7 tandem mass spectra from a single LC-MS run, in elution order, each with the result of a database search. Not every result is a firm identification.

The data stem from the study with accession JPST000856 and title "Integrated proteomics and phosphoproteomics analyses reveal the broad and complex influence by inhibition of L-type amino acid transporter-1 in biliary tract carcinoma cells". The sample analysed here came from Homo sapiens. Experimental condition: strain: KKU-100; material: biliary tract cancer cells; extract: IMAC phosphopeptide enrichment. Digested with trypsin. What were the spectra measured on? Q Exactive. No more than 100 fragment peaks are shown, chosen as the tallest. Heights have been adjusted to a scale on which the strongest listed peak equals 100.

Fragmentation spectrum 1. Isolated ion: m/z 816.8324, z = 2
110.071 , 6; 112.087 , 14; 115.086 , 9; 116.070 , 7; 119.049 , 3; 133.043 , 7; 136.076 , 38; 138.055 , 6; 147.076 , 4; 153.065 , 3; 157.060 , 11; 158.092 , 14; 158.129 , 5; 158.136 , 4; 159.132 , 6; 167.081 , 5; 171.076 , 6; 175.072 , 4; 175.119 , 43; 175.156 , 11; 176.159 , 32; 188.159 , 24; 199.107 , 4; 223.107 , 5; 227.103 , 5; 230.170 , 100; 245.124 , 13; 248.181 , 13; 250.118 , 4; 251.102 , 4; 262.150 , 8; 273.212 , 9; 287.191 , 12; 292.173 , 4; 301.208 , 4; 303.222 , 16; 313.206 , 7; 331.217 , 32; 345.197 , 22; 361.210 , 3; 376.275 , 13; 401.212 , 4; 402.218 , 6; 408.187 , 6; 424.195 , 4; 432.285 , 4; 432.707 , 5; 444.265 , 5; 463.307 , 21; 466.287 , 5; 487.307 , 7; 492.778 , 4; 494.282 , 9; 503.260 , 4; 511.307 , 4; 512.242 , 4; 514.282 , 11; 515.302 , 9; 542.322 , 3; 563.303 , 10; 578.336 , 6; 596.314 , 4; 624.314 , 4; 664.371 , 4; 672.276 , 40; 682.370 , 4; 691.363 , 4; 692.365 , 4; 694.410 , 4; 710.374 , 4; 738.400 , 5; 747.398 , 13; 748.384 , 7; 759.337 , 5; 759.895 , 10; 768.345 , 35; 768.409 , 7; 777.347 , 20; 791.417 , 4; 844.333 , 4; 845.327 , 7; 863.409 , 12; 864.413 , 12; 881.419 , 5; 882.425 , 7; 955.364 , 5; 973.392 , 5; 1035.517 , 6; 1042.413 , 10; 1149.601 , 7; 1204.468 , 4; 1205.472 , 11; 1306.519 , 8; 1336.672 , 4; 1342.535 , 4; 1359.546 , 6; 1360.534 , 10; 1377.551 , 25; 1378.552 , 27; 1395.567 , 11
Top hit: [TMT6plex]-TYS[Phospho]QGDC[Carbamidomethyl]SYSR
Posterior probability: 0.99
PTMs: a TMT 6/10/11-plex tag on the N-terminus, phosphorylation on S3 and carbamidomethylation on C7; Chemical formula: C61[13C]4H99N17[15N]O27PS; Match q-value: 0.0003; Species: Homo sapiens
Marked peaks:
  230.170 whole tag
  175.119 y1
  672.276 y5
  136.076 Imm-Y
  331.217 b1
  303.222 a1
  158.092 y1-17
  112.087 Imm-R-17
  245.124 y2-17
  864.413 b6-98 M+1
  863.409 b6-98
  563.303 b3-98
  494.282 b2
  262.150 y2
  748.384 b5-98
  133.043 Imm-C(cam)
  408.187 y3-17
  466.287 a2
  955.364 y8-17
  1204.468 y10-98
  691.363 b4-98
  512.242 y4

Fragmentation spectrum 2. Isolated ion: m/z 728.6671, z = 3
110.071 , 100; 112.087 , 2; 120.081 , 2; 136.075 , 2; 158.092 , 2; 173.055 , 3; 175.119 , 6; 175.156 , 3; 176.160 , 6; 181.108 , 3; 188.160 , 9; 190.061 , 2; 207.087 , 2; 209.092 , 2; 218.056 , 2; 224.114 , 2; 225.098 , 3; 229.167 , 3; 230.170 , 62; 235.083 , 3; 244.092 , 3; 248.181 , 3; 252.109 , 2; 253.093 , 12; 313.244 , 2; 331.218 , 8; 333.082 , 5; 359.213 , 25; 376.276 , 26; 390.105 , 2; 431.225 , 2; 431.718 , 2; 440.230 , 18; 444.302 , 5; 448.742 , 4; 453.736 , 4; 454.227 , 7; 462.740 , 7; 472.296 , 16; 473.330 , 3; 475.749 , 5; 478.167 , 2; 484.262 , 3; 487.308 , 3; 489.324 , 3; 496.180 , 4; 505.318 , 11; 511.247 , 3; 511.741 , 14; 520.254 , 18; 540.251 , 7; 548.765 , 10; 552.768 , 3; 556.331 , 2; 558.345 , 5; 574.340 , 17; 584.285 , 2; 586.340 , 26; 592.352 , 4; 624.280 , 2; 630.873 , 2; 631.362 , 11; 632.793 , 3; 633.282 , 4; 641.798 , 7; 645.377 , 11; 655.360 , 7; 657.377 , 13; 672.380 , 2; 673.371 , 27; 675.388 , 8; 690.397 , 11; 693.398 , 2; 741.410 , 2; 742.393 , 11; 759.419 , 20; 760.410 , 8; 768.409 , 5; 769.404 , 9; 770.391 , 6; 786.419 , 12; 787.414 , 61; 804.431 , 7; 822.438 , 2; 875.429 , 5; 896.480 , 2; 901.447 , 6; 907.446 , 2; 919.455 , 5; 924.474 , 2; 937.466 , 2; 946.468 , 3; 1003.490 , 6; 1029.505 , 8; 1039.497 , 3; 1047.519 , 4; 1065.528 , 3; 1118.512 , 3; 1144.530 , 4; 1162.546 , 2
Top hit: [TMT6plex]-ELNSNHDGADETS[Phospho]EK[TMT6plex]
Posterior probability: 0.50
Also possible: [TMT6plex]-ELNSNHDGADET[Phospho]SEK[TMT6plex] - 0.45
Same sequence; the site is what is uncertain.
Species: Homo sapiens
Marked peaks, taking the likeliest candidate:
  110.071 Imm-H
  230.170 whole tag
  787.414 b5
  673.371 b4
  586.340 b3
  376.276 y1
  359.213 b1
  759.419 a5
  520.254 b7^2
  574.340 y3-98
  472.296 b2
  511.741 b7-17^2
  253.093 internal HD
  645.377 a4
  505.318 y2
  548.765 b8^2
  769.404 b5-18
  331.218 a1
  675.388 y4-98
  540.251 b8-17^2
  804.431 y5-98
  454.227 b6-17^2
  462.740 b6^2
  641.798 b10^2
  655.360 b4-18
  770.391 b5-17
  444.302 a2
  558.345 a3
  919.455 y6-98
  633.282 b10-17^2
  1047.519 y8-98
  453.736 b6-18^2
  173.055 internal DG
  1039.497 b7
  487.308 y2-18
  225.098 internal HD-28
  244.092 internal DGA
  511.247 b7-18^2
  632.793 b10-18^2
  896.480 a6
  252.109 internal NH
  1162.546 y9-98
  584.285 b9^2
  907.446 b6-17
  224.114 internal NH-28
  924.474 b6

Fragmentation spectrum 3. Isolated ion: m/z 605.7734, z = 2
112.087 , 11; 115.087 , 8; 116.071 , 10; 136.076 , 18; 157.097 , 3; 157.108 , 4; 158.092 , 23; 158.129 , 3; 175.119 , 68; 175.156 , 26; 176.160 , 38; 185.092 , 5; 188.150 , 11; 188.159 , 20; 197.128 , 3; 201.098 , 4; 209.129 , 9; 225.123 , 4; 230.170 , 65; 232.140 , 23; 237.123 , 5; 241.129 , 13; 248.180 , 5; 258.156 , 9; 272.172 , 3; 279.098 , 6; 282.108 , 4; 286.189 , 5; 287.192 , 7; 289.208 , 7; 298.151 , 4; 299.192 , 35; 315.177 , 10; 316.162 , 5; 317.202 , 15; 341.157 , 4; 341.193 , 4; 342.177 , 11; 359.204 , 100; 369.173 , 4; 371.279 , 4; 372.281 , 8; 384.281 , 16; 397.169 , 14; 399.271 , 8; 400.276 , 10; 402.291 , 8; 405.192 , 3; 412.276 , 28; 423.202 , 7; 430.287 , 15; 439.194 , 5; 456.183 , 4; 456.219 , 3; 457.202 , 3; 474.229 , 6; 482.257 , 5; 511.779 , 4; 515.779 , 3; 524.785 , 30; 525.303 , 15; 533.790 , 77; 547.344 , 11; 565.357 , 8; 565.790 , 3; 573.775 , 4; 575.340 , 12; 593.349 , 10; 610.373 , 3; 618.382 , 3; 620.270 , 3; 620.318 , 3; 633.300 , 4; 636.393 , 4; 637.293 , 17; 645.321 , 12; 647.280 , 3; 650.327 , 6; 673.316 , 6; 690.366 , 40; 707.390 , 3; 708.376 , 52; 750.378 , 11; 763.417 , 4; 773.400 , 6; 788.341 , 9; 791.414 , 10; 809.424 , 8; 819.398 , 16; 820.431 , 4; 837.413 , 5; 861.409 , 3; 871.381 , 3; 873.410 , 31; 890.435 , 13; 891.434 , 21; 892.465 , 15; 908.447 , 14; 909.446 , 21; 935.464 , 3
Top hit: [TMT6plex]-S[Phospho]IYDTM[Oxidation]R
Posterior probability: 0.99
PTMs: a TMT 6/10/11-plex tag on the N-terminus, phosphorylation on S1 and oxidation on M6; Chemical formula: C45[13C]4H81N11[15N]O19PS; Species: Homo sapiens
Marked peaks:
  359.204 y3-64
  175.119 y1
  230.170 whole tag
  690.366 b4-98
  412.276 b2-98
  158.092 y1-17
  136.076 Imm-Y
  637.293 y5-64
  397.169 b1
  645.321 a3
  575.340 b3-98
  750.378 y6-64
  112.087 Imm-R-17
  791.414 b5-98
  258.156 y2-64
  788.341 b4
  423.202 y3
  673.316 b3
  474.229 y4-64
  482.257 a2
  573.775 prec-64^2
  157.108 y1-18
  369.173 a1
  871.381 b5-18
  405.192 y3-18

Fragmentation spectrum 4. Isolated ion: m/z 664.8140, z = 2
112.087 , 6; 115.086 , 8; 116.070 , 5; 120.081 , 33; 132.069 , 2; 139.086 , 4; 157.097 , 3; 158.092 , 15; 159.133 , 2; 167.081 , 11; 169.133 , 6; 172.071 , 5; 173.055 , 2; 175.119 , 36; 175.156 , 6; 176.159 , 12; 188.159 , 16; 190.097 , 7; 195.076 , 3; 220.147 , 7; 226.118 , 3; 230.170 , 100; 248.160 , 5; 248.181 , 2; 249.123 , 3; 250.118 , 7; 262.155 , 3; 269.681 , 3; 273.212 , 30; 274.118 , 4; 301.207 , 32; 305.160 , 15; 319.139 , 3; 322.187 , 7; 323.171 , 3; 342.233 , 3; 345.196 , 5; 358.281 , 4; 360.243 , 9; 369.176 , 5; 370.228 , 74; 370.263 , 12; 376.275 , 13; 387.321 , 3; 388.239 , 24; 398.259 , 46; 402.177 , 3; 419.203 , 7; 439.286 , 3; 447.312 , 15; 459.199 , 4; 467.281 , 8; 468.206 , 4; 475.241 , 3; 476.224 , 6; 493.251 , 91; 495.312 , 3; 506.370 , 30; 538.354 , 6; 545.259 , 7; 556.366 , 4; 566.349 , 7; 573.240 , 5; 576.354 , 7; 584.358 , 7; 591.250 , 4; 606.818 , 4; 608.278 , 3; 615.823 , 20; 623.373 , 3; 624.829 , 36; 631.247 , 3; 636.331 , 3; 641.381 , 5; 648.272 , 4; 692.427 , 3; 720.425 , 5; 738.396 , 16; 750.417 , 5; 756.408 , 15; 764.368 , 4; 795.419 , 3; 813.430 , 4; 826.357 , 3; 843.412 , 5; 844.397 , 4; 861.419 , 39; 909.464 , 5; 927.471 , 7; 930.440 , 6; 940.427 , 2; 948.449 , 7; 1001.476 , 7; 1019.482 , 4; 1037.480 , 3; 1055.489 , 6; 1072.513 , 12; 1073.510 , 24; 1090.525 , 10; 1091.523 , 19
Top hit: [TMT6plex]-AS[Phospho]PVGDGNFR
Posterior probability: 0.99
PTMs: a TMT 6/10/11-plex tag on the N-terminus and phosphorylation on S2; Chemical formula: C51[13C]4H87N15[15N]O20P; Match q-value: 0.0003; Species: Homo sapiens
Marked peaks:
  230.170 whole tag
  493.251 y4
  370.228 b2-98
  861.419 y8
  175.119 y1
  120.081 Imm-F
  301.207 b1
  273.212 a1
  615.823 prec-98^2
  738.396 b6-98
  158.092 y1-17
  305.160 y2-17
  467.281 b3-98
  566.349 b4-98
  419.203 y3-17
  322.187 y2
  930.440 y9-98
  476.224 y4-17
  112.087 Imm-R-17
  172.071 internal GN
  909.464 b8-98
  369.176 internal PVGD
  843.412 y8-18
  764.368 y7
  468.206 b2
  591.250 y5-17
  648.272 y6-17
  844.397 y8-17
  157.097 internal VG
  795.419 b7-98
  475.241 y4-18
  319.139 internal GNF
  623.373 b5-98
  608.278 y5
  173.055 internal GD

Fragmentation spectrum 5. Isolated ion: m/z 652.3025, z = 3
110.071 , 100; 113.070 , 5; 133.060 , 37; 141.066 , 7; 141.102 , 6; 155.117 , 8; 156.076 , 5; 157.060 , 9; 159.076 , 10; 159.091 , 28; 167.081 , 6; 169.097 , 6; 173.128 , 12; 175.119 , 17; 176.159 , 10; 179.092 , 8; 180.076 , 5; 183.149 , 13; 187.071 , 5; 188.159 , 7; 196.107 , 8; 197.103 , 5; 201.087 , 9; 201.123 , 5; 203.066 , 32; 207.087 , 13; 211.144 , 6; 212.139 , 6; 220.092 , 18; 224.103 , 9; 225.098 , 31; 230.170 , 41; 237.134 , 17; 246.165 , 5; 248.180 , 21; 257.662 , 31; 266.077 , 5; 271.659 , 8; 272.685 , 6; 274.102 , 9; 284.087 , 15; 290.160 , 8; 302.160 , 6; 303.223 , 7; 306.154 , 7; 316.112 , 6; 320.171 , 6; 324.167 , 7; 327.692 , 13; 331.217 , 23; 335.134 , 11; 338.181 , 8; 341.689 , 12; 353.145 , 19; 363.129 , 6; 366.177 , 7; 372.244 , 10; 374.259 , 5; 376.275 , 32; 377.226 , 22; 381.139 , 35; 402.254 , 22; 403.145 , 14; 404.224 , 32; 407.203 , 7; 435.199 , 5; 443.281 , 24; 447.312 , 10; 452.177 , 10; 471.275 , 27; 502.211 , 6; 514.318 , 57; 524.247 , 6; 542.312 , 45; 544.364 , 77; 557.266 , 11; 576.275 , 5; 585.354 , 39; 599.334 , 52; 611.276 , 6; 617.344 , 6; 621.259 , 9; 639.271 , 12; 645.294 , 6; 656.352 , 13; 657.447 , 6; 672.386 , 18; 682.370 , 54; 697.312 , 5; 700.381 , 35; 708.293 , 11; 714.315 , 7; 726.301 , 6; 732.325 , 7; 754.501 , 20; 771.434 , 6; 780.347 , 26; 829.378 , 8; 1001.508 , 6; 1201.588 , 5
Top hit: [TMT6plex]-AAAAAWEEPS[Phospho]SGNGTAR
Posterior probability: 0.55
Also possible: [TMT6plex]-AAAAAWEEPSS[Phospho]GNGTAR - 0.35
Same sequence; the site is what is uncertain.
Species: Homo sapiens
Marked peaks, taking the likeliest candidate:
  514.318 b4
  230.170 whole tag
  585.354 b5
  404.224 y4
  159.091 Imm-W
  443.281 b3
  175.119 y1
  372.244 b2
  366.177 y8-98^2
  771.434 b6
  645.294 y7-17

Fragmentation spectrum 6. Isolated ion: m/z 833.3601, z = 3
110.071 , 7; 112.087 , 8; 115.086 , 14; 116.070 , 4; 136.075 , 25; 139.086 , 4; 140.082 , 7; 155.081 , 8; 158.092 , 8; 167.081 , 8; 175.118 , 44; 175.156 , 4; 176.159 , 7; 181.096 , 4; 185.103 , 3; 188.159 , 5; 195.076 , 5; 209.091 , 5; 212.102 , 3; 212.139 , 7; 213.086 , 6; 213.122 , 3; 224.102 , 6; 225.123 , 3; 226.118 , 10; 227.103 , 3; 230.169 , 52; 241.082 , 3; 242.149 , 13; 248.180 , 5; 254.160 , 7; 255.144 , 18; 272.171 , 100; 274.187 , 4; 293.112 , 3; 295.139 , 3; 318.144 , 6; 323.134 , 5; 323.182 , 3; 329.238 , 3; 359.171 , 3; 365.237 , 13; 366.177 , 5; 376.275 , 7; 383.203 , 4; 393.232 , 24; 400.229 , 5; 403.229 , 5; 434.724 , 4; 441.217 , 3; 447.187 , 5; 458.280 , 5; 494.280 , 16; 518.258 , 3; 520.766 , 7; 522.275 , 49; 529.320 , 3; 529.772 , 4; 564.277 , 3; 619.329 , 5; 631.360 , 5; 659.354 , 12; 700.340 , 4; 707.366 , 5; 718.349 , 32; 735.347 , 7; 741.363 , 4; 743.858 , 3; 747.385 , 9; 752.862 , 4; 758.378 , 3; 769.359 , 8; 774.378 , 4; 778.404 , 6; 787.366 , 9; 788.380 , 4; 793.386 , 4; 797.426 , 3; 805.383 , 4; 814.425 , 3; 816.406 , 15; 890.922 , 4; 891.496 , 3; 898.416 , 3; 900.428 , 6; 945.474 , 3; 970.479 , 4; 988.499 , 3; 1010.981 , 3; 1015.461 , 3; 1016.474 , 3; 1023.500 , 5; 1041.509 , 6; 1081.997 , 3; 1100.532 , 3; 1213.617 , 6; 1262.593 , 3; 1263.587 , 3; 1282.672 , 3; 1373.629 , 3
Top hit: [TMT6plex]-YEPQS[Phospho]PGYEPRS[Phospho]PGYEPR
Posterior probability: 0.85
Also possible: [TMT6plex]-YEPQS[Phospho]PGY[Phospho]EPRSPGYEPR - 0.10
Same sequence; the site is what is uncertain.
PTMs: a TMT 6/10/11-plex tag on the N-terminus, phosphorylation on S5 and phosphorylation on S12; Chemical formula: C102[13C]4H155N26[15N]O39P2; Species: Homo sapiens
Marked peaks, taking the likeliest candidate:
  272.171 y2
  230.169 whole tag
  522.275 b2
  175.118 y1
  718.349 y6
  136.075 Imm-Y
  393.232 b1
  255.144 y2-17
  494.280 a2
  816.406 b5-98
  365.237 a1
  226.118 internal PQ
  747.385 b4
  787.366 y7-98
  155.081 internal PG
  112.087 Imm-R-17
  158.092 y1-17
  254.160 y2-18
  520.766 y9-98^2
  318.144 internal PGY
  447.187 internal PGYE
  619.329 b3
  209.091 internal EP-18
  970.479 b7-98
  383.203 y3-18
  700.340 y6-18
  293.112 internal YE
  1263.587 b9-98 M+1
  743.858 y13-98^2
  1262.593 b9-98
  227.103 internal EP
  564.277 y4
  758.378 b11-98^2

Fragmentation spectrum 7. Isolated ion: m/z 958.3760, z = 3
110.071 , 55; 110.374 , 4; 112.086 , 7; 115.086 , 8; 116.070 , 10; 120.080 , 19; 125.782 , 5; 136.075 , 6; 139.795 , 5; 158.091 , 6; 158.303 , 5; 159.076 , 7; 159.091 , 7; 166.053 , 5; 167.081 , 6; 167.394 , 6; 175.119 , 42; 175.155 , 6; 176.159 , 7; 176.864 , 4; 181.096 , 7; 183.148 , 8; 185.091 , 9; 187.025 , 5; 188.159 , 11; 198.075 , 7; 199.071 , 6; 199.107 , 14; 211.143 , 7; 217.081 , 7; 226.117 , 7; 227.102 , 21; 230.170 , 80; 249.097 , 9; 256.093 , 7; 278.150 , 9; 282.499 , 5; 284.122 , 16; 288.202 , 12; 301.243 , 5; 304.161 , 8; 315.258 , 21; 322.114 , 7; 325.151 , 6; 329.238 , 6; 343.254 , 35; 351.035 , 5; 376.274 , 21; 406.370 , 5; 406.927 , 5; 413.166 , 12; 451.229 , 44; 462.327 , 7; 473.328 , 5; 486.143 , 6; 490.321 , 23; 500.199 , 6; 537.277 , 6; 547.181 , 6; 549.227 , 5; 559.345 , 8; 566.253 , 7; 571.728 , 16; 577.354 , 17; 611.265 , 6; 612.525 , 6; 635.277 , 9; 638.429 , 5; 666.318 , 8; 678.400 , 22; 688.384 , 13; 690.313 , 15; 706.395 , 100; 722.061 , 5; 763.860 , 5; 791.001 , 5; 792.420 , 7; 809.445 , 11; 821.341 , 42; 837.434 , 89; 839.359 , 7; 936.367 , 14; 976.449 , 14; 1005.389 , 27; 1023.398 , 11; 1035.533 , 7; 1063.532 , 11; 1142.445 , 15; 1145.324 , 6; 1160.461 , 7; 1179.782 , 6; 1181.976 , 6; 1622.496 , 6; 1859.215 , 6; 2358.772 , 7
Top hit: [TMT6plex]-IFSEMPEGES[Phospho]AQHSDGES[Phospho]DFER
Posterior probability: 0.95
PTMs: a TMT 6/10/11-plex tag on the N-terminus, phosphorylation on S10 and phosphorylation on S18; Chemical formula: C111[13C]4H172N29[15N]O50P2S; Species: Homo sapiens
Marked peaks:
  706.395 b4
  837.434 b5
  230.170 whole tag
  110.071 Imm-H
  451.229 y3
  175.119 y1
  821.341 y7-98
  343.254 b1
  490.321 b2
  678.400 a4
  315.258 a1
  227.102 internal PE
  120.080 Imm-F
  577.354 b3
  284.122 internal PEG
  936.367 y8-98
  199.107 internal PE-28
  688.384 b4-18
  413.166 internal PEGE
  1063.532 b7
  809.445 a5
  1023.398 y9-98
  635.277 y5-98
  559.345 b3-18
  304.161 y2
  217.081 internal SE
  226.117 y3^2
  1035.533 a7
  1160.461 y10-98
  462.327 a2
  566.253 y4
  112.086 Imm-R-17
  158.091 y1-17
  199.071 internal SE-18
  549.227 y4-17